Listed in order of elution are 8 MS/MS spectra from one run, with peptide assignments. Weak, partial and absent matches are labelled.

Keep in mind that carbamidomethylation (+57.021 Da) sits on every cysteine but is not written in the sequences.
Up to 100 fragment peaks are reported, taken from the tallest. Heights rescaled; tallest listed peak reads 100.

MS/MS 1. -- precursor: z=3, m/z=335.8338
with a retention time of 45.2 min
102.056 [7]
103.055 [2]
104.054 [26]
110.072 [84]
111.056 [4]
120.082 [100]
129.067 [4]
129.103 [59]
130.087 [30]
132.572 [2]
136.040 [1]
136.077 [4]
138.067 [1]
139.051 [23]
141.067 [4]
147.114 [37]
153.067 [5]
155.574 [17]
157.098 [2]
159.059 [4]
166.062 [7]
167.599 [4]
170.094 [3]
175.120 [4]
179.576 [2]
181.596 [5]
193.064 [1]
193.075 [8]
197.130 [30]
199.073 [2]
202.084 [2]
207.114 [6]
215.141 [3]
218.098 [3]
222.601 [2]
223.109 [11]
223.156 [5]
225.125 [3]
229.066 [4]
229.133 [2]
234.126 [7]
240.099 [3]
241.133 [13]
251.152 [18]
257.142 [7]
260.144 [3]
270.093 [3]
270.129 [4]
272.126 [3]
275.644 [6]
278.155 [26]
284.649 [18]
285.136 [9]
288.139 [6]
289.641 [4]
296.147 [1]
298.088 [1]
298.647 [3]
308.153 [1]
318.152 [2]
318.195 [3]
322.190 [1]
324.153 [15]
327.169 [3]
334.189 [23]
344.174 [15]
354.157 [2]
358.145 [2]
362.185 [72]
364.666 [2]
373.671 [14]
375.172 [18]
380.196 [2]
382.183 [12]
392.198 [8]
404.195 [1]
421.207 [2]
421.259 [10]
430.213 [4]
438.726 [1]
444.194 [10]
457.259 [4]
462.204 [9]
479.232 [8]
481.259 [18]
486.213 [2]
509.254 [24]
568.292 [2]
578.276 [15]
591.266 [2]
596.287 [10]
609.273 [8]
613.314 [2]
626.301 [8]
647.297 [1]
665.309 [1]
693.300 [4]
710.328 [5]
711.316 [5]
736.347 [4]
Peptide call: ELHFSNMK [0.99]
Assigned peaks: 120.082 -> imm F | 110.072 -> imm H | 362.185 -> b(3)-H2O | 129.103 -> y(1)-H2O | 147.114 -> y(1) | 130.087 -> y(1)-NH3 | 278.155 -> y(2) | 104.054 -> imm M | 509.254 -> b(4)-H2O | 251.152 -> internal LH | 375.172 -> y(3)-NH3 | 373.671 -> y(6)-NH3²⁺ | 382.183 -> y(6)²⁺ | 596.287 -> b(5)-H2O | 462.204 -> y(4)-NH3 | 285.136 -> internal HF | 609.273 -> y(5)-NH3 | 626.301 -> y(5) | 392.198 -> y(3) | 479.232 -> y(4) | 102.056 -> a(1) | 257.142 -> internal HF-CO | 181.596 -> b(3)-H2O²⁺ | 711.316 -> b(6)-NH3 | 223.156 -> internal LH-CO | 710.328 -> b(6)-H2O | 430.213 -> y(7)-NH3²⁺ | 298.647 -> b(5)-H2O²⁺ | 225.125 -> b(2)-H2O | 260.144 -> y(2)-H2O | 215.141 -> a(2) | 202.084 -> internal SN | 380.196 -> b(3) | 486.213 -> internal HFSN | 438.726 -> y(7)²⁺

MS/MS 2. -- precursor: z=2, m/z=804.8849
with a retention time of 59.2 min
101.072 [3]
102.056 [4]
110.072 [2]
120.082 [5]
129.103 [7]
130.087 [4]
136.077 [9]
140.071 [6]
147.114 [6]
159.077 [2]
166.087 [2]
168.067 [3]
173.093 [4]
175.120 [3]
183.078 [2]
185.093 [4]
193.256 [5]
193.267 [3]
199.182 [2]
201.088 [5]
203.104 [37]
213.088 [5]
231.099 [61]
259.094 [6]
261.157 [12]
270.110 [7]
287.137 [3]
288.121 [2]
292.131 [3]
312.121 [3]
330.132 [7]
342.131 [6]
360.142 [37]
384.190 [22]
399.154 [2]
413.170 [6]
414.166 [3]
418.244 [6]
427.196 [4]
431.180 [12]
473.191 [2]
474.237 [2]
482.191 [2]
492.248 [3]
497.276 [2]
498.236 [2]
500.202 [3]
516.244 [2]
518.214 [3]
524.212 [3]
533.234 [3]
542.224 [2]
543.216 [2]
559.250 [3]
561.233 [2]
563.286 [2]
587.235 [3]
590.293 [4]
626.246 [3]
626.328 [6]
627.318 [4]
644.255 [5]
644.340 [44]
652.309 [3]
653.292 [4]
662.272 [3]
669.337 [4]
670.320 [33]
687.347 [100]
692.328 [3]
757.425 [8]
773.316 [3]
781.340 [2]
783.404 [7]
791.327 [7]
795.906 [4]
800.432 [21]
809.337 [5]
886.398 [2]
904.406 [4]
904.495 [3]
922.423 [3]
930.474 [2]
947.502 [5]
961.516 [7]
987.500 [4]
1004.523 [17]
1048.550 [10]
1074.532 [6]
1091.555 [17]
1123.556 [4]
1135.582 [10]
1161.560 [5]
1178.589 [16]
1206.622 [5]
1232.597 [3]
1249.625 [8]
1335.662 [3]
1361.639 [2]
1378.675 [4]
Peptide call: TEEASSGFLPGDRN(deam)K [0.99]
Assigned peaks: 687.347 -> y(6) | 231.099 -> b(2) | 360.142 -> b(3) | 203.104 -> a(2) | 670.320 -> y(6)-NH3 | 800.432 -> y(7) | 1004.523 -> y(9) | 1091.555 -> y(10) | 1178.589 -> y(11) | 431.180 -> b(4) | 1249.625 -> y(12) | 129.103 -> y(1)-H2O | 270.110 -> internal PGD | 783.404 -> y(7)-NH3 | 330.132 -> internal EEA | 791.327 -> b(8)-H2O | 418.244 -> y(3) | 413.170 -> b(4)-H2O | 147.114 -> y(1) | 342.131 -> b(3)-H2O | 1074.532 -> y(10)-NH3 | 259.094 -> internal EE | 809.337 -> b(8) | 213.088 -> b(2)-H2O | 1161.560 -> y(11)-NH3 | 120.082 -> imm F | 947.502 -> y(8) | 201.088 -> internal EA | 644.255 -> b(7)-H2O | 987.500 -> y(9)-NH3 | 130.087 -> y(1)-NH3 | 904.406 -> b(9)-H2O | 669.337 -> y(6)-H2O | 102.056 -> imm E | 590.293 -> y(5) | 1378.675 -> y(13) | 173.093 -> internal EA-CO | 312.121 -> internal EEA-H2O | 922.423 -> b(9) | 292.131 -> internal SGF | 518.214 -> b(5) | 500.202 -> b(5)-H2O | 587.235 -> b(6)-H2O | 662.272 -> b(7) | 1232.597 -> y(12)-NH3 | 781.340 -> a(8) | 288.121 -> internal EAS | 930.474 -> y(8)-NH3 | 1361.639 -> y(13)-NH3 | 183.078 -> internal EA-H2O | 159.077 -> internal AS | 516.244 -> y(4)-NH3

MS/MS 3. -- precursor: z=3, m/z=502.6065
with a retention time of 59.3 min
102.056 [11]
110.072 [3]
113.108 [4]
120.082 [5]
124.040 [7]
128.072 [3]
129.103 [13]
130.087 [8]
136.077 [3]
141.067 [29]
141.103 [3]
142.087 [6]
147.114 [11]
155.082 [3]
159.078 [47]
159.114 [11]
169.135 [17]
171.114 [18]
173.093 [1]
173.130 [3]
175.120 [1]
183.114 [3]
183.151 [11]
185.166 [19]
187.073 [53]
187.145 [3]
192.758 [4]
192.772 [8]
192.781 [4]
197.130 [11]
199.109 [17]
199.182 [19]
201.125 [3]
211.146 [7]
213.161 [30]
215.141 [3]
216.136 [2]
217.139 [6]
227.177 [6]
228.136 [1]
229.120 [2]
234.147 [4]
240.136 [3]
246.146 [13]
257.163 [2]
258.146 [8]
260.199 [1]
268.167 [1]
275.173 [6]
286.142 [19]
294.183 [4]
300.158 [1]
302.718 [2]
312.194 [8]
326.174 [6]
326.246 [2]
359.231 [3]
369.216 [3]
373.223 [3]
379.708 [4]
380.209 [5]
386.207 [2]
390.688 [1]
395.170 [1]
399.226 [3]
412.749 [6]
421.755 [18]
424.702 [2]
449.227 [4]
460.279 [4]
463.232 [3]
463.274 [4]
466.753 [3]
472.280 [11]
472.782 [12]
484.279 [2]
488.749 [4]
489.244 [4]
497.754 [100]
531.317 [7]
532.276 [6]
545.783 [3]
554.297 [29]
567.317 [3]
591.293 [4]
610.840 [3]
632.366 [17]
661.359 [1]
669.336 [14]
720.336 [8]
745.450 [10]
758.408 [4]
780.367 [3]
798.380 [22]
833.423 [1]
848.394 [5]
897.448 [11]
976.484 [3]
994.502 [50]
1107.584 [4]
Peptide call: GEVLLPVEHQ(deam)QQK [0.55]; GEVLLPVEHQQ(deam)QK [0.45]
Assigned peaks (top candidate): 497.754 -> y(8)²⁺ | 187.073 -> b(2) | 994.502 -> y(8) | 159.078 -> a(2) | 213.161 -> internal VL | 554.297 -> y(9)²⁺ | 798.380 -> y(6) | 286.142 -> b(3) | 199.182 -> internal LL-CO | 185.166 -> internal VL-CO | 169.135 -> internal PV-CO | 669.336 -> y(5) | 129.103 -> y(1)-H2O | 197.130 -> internal PV | 897.448 -> y(7) | 102.056 -> imm E | 147.114 -> y(1) | 183.151 -> internal LP-CO | 130.087 -> y(1)-NH3 | 720.336 -> internal PVEHQ(deam)Q | 258.146 -> a(3) | 211.146 -> internal LP | 275.173 -> y(2) | 532.276 -> y(4) | 227.177 -> internal LL | 326.174 -> internal PVE | 489.244 -> y(8)-NH3²⁺ | 1107.584 -> y(9) | 488.749 -> y(8)-H2O²⁺ | 449.227 -> y(7)²⁺ | 780.367 -> y(6)-H2O | 610.840 -> y(10)²⁺ | 976.484 -> y(8)-H2O | 545.783 -> y(9)-NH3²⁺ | 110.072 -> imm H | 201.125 -> internal EV-CO | 463.232 -> internal PVEH | 399.226 -> b(4) | 326.246 -> internal VLL | 257.163 -> y(2)-H2O | 229.120 -> internal EV | 386.207 -> y(3)-NH3 | 390.688 -> y(6)-H2O²⁺ | 395.170 -> internal HQ(deam)Q

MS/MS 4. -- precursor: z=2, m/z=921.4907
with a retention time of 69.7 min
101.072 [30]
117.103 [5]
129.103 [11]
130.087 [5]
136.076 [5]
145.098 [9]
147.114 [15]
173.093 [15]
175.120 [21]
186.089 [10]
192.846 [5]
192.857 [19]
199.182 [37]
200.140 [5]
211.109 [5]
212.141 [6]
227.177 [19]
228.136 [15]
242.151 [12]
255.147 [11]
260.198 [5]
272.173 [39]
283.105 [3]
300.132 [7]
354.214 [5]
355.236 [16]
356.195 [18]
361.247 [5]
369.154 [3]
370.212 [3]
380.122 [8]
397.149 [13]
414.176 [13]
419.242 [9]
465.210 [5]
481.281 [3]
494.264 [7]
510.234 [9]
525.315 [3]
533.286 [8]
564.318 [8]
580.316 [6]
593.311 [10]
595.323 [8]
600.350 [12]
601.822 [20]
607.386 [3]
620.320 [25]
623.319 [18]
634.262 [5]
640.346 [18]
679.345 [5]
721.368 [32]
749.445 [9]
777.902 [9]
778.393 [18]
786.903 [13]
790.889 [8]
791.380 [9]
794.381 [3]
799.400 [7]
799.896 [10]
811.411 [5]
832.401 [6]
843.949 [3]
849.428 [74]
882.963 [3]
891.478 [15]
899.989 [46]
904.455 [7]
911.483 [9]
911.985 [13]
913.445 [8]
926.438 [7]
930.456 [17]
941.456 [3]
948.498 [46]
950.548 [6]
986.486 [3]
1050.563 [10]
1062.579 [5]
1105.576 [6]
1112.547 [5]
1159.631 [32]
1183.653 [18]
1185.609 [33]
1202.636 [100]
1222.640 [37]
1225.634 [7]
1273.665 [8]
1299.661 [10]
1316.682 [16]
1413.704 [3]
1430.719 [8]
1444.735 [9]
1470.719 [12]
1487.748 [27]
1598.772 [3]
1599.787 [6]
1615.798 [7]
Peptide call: LIQGNNPR(cit)VQTSNFPR [0.99]
Assigned peaks: 1202.636 -> y(10) | 849.428 -> y(7) | 948.498 -> y(8) | 272.173 -> y(2) | 199.182 -> a(2) | 1185.609 -> y(10)-NH3 | 721.368 -> y(6) | 101.072 -> imm Q | 1487.748 -> y(13) | 620.320 -> y(5) | 175.120 -> y(1) | 601.822 -> y(10)²⁺ | 227.177 -> b(2) | 623.319 -> b(6)-NH3 | 640.346 -> b(6) | 355.236 -> b(3) | 1316.682 -> y(11) | 228.136 -> internal VQ | 414.176 -> internal QGNN | 1470.719 -> y(13)-NH3 | 242.151 -> internal IQ | 255.147 -> y(2)-NH3 | 593.311 -> y(10)-NH3²⁺ | 799.896 -> y(14)-NH3²⁺ | 186.089 -> internal QG | 1299.661 -> y(11)-NH3 | 419.242 -> y(3) | 1430.719 -> y(12) | 533.286 -> y(4) | 300.132 -> internal QGN | 799.400 -> y(14)-H2O²⁺ | 1615.798 -> y(14) | 1105.576 -> y(9) | 832.401 -> y(7)-NH3 | 1599.787 -> y(14)-NH3 13C | 354.214 -> internal PR(cit)V | 200.140 -> internal VQ-CO | 1598.772 -> y(14)-NH3 | 1413.704 -> y(12)-NH3

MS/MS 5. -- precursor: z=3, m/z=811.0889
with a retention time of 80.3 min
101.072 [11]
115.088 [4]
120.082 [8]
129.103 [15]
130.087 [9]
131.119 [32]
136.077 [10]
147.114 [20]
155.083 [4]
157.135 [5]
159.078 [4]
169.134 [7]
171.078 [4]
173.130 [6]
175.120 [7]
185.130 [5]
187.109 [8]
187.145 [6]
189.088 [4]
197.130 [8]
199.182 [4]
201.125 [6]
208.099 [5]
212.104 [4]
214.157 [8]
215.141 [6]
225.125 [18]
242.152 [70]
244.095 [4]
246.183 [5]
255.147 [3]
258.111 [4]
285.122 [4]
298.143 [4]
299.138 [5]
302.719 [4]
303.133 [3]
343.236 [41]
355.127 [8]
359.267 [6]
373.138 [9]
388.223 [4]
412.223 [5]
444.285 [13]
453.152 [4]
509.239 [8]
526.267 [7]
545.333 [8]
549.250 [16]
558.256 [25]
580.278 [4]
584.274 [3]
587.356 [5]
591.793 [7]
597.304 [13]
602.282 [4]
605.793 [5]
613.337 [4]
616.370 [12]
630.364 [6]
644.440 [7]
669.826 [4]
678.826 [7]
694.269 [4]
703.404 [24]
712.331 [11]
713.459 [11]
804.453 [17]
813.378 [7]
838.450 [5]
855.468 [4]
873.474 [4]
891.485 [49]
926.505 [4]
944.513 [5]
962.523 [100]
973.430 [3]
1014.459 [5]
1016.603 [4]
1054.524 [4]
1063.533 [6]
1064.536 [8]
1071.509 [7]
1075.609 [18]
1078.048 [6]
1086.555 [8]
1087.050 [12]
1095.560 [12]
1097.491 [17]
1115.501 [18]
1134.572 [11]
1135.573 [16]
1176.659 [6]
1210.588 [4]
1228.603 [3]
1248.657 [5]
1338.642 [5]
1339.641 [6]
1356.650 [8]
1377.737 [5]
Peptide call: LQPGGSLNAN(deam)TSNTIASTSATTPVK [0.85]; LQPGGSLN(deam)ANTSNTIASTSATTPVK [0.10]
Assigned peaks (top candidate): 962.523 -> y(10) | 242.152 -> b(2) | 891.485 -> y(9) | 343.236 -> y(3) | 703.404 -> y(7) | 147.114 -> y(1) | 1075.609 -> y(11) | 225.125 -> b(2)-NH3 | 804.453 -> y(8) | 129.103 -> y(1)-H2O | 444.285 -> y(4) | 1095.560 -> y(23)²⁺ | 1087.050 -> y(23)-NH3²⁺ | 616.370 -> y(6) | 101.072 -> imm Q | 130.087 -> y(1)-NH3 | 197.130 -> internal PV | 545.333 -> y(5) | 1086.555 -> y(23)-H2O²⁺ | 1356.650 -> b(14) | 214.157 -> a(2) | 169.134 -> internal PV-CO | 526.267 -> internal PGGSLN | 201.125 -> internal SL | 173.130 -> internal SL-CO | 187.145 -> internal TI-CO | 1176.659 -> y(12) | 215.141 -> internal TI | 1339.641 -> b(14)-H2O 13C | 944.513 -> y(10)-H2O | 412.223 -> internal PGGSL | 1338.642 -> b(14)-H2O | 246.183 -> y(2) | 185.130 -> internal IA | 838.450 -> b(9) | 157.135 -> internal IA-CO | 1377.737 -> y(14) | 299.138 -> internal PGGS | 1054.524 -> b(11) | 171.078 -> internal TS-H2O | 285.122 -> internal TSN-H2O | 155.083 -> internal PG | 189.088 -> internal TS | 212.104 -> internal PGG | 873.474 -> y(9)-H2O | 159.078 -> internal AS | 303.133 -> internal TSN

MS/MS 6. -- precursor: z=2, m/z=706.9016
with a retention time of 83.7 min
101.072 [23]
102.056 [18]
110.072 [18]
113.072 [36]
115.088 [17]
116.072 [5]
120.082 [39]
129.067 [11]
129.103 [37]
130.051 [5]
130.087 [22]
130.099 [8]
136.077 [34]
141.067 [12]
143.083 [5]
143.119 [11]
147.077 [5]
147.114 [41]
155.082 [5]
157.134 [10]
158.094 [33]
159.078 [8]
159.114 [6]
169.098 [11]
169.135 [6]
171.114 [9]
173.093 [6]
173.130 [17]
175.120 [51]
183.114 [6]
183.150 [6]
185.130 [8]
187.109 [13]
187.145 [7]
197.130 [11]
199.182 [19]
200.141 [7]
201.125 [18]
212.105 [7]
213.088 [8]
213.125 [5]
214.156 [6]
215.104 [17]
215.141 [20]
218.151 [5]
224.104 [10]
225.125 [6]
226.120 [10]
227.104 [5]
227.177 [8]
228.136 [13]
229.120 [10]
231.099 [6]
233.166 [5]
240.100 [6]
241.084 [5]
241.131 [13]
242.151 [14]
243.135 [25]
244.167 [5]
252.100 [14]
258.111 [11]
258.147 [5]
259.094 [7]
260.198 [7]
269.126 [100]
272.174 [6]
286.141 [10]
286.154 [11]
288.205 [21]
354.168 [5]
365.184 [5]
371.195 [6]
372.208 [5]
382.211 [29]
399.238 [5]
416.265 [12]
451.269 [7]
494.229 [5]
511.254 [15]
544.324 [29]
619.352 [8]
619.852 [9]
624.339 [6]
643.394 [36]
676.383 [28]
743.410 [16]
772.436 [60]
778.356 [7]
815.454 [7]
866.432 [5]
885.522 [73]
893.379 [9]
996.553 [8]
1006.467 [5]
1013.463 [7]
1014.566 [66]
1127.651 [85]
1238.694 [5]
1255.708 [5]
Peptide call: R(cit)QLELEVQQLR [0.99]
Assigned peaks: 269.126 -> b(2)-NH3 | 1127.651 -> y(9) | 885.522 -> y(7) | 1014.566 -> y(8) | 772.436 -> y(6) | 175.120 -> y(1) | 643.394 -> y(5) | 158.094 -> y(1)-NH3 | 544.324 -> y(4) | 382.211 -> b(3)-NH3 | 243.135 -> internal LE | 101.072 -> imm Q | 288.205 -> y(2) | 215.141 -> internal LE-CO | 201.125 -> internal EV-CO | 102.056 -> imm E | 511.254 -> b(4)-NH3 | 242.151 -> internal QL | 228.136 -> internal VQ | 416.265 -> y(3) | 286.154 -> b(2) | 229.120 -> internal EV | 619.852 -> b(10)²⁺ | 619.352 -> y(10)-H2O²⁺ | 996.553 -> y(8)-H2O | 130.099 -> a(1) | 200.141 -> internal VQ-CO | 225.125 -> internal LE-H2O | 371.195 -> internal QLE | 214.156 -> internal QL-CO | 624.339 -> b(5)-NH3 | 1255.708 -> y(10) | 399.238 -> b(3) | 1238.694 -> b(10)

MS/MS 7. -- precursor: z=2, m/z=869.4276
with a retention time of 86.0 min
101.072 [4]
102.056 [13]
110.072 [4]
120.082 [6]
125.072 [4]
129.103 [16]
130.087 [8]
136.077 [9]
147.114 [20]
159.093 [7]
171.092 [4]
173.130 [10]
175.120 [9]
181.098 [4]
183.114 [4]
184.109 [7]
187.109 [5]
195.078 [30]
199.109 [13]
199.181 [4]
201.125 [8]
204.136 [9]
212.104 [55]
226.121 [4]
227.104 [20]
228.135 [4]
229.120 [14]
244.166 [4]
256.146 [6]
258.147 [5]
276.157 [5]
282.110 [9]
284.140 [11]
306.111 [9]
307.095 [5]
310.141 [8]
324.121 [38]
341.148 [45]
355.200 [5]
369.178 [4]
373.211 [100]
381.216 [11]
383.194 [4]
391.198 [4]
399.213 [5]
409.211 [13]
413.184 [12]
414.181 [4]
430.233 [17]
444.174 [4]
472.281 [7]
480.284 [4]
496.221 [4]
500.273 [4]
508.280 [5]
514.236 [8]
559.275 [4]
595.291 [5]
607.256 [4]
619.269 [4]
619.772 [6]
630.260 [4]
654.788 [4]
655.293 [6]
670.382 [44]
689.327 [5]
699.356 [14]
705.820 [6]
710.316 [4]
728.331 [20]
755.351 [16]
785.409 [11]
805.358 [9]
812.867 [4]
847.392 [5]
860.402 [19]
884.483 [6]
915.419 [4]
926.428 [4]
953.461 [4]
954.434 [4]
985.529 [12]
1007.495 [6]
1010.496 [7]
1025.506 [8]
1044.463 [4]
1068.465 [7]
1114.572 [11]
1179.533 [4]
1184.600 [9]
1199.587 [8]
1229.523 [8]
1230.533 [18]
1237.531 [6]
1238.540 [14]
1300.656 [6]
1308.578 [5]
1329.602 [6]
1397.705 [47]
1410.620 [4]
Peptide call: NPEPWETVDPTVPQ(deam)K [0.99]
Assigned peaks: 373.211 -> y(3) | 212.104 -> b(2) | 1397.705 -> y(12) | 341.148 -> b(3) | 670.382 -> y(6) | 324.121 -> b(3)-NH3 | 195.078 -> b(2)-NH3 | 728.331 -> internal PWETVD | 147.114 -> y(1) | 227.104 -> internal PE | 129.103 -> y(1)-H2O | 699.356 -> y(12)²⁺ | 102.056 -> imm E | 199.109 -> internal PT | 985.529 -> y(9) | 413.184 -> internal EPW | 1114.572 -> y(10) | 284.140 -> internal PW | 785.409 -> y(7) | 173.130 -> internal TV-CO | 514.236 -> internal PWET | 201.125 -> internal TV | 130.087 -> y(1)-NH3 | 159.093 -> imm W | 472.281 -> y(4) | 1068.465 -> b(9) | 184.109 -> a(2) | 256.146 -> internal PW-CO | 884.483 -> y(8) | 1300.656 -> y(11) | 276.157 -> y(2) | 258.147 -> y(2)-H2O | 355.200 -> y(3)-H2O | 183.114 -> internal TV-H2O | 607.256 -> b(5)-NH3 | 181.098 -> internal PT-H2O

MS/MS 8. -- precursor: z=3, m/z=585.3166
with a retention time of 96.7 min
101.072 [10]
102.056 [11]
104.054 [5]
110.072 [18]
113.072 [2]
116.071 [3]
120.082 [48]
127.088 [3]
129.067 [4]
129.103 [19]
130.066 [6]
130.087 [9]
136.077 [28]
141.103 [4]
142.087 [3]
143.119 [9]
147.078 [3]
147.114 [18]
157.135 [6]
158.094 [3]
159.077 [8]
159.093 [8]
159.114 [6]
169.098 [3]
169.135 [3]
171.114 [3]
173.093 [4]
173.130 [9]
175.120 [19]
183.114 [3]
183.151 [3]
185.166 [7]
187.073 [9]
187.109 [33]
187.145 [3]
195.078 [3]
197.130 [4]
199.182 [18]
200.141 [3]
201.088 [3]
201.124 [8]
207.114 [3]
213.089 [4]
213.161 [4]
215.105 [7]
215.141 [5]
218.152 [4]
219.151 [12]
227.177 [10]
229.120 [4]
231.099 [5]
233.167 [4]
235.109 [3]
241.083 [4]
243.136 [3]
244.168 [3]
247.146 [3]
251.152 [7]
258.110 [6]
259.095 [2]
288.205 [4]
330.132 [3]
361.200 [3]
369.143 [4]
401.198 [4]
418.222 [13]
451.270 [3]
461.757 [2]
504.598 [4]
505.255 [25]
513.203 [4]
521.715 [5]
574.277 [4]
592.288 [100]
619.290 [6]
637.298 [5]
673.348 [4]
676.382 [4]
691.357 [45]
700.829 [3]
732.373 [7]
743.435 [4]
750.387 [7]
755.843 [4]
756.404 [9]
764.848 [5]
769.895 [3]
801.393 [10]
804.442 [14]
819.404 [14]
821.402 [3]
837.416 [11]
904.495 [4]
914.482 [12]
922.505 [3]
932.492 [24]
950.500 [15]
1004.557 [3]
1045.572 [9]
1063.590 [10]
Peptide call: EEQLHLSLLVSSGWR [0.99]
Assigned peaks: 592.288 -> y(5) | 691.357 -> y(6) | 187.109 -> internal VS | 505.255 -> y(4) | 932.492 -> b(8)-H2O | 175.120 -> y(1) | 199.182 -> internal LL-CO | 110.072 -> imm H | 950.500 -> b(8) | 819.404 -> b(7)-H2O | 804.442 -> y(7) | 418.222 -> y(3) | 102.056 -> a(1) | 837.416 -> b(7) | 1063.590 -> b(9) | 101.072 -> imm Q | 227.177 -> internal LL | 173.130 -> internal LS-CO | 1045.572 -> b(9)-H2O | 159.093 -> imm W | 201.124 -> internal LS | 732.373 -> b(6)-H2O | 185.166 -> internal LV-CO | 750.387 -> b(6) | 251.152 -> internal LH | 159.114 -> internal VS-CO | 619.290 -> b(5)-H2O | 258.110 -> internal EQ | 231.099 -> a(2) | 637.298 -> b(5) | 213.161 -> internal LV | 369.143 -> b(3)-H2O | 241.083 -> b(2)-H2O | 401.198 -> y(3)-NH3 | 574.277 -> y(5)-H2O | 673.348 -> y(6)-H2O | 158.094 -> y(1)-NH3 | 183.114 -> internal LS-H2O | 169.098 -> internal VS-H2O | 1004.557 -> y(9) | 361.200 -> y(2) | 922.505 -> a(8) | 451.270 -> internal LHLS | 259.095 -> b(2)

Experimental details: Biological source: Homo sapiens. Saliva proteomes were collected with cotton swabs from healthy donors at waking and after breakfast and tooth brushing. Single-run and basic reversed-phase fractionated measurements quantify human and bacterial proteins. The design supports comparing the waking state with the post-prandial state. The sample: material: saliva; clinical group: healthy; fraction: 2. The enzyme used for digestion was trypsin. Fragmentation technique: HCD.